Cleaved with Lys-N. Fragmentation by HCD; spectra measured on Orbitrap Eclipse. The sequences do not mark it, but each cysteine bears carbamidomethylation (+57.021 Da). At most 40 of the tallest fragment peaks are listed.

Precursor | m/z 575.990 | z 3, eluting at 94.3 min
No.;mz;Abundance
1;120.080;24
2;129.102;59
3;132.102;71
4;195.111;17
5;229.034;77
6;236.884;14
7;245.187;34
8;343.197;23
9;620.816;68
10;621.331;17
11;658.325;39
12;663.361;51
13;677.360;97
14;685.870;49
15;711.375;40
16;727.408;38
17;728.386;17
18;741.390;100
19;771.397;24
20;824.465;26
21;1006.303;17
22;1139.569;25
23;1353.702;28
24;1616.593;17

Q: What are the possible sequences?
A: KDVWEIPRESLQLI
Confidence: 99%

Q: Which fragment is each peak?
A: 132.102 = y1, 245.187 = y2, 343.197 = b3, 620.816 = b10++, 658.325 = b5, 677.360 = b11++, 711.375 = PRESLQ internal, 741.390 = b12++, 771.397 = b6, 1353.702 = b11

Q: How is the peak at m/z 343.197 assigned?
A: The peak at m/z 343.197 is the ion b3, which here means the first 3 residues (KDV), charge 1+.